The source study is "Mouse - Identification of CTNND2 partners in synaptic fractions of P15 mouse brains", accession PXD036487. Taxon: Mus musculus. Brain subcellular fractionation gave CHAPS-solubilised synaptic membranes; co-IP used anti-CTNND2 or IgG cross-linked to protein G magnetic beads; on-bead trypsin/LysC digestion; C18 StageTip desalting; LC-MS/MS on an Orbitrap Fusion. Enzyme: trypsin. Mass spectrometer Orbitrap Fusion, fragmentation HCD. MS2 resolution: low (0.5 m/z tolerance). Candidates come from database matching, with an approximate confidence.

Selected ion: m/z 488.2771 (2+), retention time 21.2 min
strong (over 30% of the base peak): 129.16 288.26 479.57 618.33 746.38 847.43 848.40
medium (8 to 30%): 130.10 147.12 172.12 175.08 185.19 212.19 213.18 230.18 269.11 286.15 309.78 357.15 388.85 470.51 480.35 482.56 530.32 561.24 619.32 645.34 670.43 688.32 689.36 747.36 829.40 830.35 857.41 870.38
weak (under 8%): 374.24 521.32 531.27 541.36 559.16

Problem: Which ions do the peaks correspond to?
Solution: 175.08 y1 | 288.26 y2 | 530.32 y4 | 645.34 y5 | 746.38 y6 | 847.43 y7 | 230.18 b2 | 559.16 b5 | 688.32 b6 | 829.40 y7-H2O | 212.19 b2-H2O | 213.18 b2-NH3 | 541.36 b5-H2O | 479.57 prec-H2O++ | 747.36 y6 M+1 | 830.35 y7-H2O M+1 | 848.40 y7 M+1

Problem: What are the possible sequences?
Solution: KTTDLEIR
Match probability: 99%
Other possibilities: none in contention

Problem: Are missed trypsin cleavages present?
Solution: missed=1; after K1.

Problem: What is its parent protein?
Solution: Catenin delta-2 (Ctnnd2, O35927), residues 644 to 651.

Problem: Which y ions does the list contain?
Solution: y1, y2, y4, y5, y6 and y7.

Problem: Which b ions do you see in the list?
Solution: b2, b5 and b6.